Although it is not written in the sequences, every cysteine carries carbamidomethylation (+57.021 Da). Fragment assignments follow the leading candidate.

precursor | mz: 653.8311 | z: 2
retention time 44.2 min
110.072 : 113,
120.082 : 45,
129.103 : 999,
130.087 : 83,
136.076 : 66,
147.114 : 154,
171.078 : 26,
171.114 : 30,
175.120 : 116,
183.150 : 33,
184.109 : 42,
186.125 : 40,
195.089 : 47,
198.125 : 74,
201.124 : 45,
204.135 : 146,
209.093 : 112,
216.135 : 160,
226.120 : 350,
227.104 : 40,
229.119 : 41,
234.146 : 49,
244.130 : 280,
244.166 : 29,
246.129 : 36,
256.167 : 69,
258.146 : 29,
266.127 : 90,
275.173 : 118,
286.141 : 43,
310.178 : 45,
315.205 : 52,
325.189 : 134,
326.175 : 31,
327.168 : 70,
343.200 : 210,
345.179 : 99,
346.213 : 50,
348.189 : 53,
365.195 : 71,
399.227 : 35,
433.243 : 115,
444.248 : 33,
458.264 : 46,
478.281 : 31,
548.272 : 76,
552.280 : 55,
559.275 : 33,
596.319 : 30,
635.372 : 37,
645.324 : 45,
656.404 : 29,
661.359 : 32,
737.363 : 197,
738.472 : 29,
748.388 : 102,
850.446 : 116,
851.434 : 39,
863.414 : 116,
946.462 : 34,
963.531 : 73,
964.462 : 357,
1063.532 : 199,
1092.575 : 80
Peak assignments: 147.114 [y1] | 204.135 [y2] | 275.173 [y3] | 346.213 [y4] | 433.243 [y5] | 548.272 [y6] | 661.359 [y7] | 748.388 [y8] | 863.414 [y9] | 964.462 [y10] | 1063.532 [y11] | 596.319 [y12++] | 244.130 [b2] | 343.200 [b3] | 444.248 [b4] | 559.275 [b5] | 129.103 [y1-H2O] | 130.087 [y1-NH3] | 186.125 [y2-H2O] | 258.146 [y3-NH3] | 266.127 [y6-NH3++] | 946.462 [y10-H2O] | 226.120 [b2-H2O] | 227.104 [b2-NH3] | 325.189 [b3-H2O] | 326.175 [b3-NH3] | 216.135 [a2] | 315.205 [a3] | 645.324 [p-NH3++] | 201.124 [internal VT] | 229.119 [internal LD]
Top hit: DKVTDSLDSAAGK
Posterior probability: 99%
Precursor mass error: +4.9 ppm
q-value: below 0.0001
Protein: Wh11p (WH11, A0A1D8PHF8)
Residues whose order the peaks leave open: none
Probably mixed in: SKELLGQGFNSK (2+), giving 234.146 [y2] | 345.179 [b3] | 348.189 [y3] | 458.264 [b4] | 552.280 [y5] | 737.363 [y7] | 850.446 [y8] | 963.531 [y9] | 1092.575 [y10]

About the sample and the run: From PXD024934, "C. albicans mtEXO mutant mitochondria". The sample under study is from Candida albicans. Sample conditions: material: isolated mitochondria; extract: FASP trypsin digest. The digest was prepared with trypsin. Fragmentation was carried out by HCD, with LTQ Orbitrap Elite as the instrument.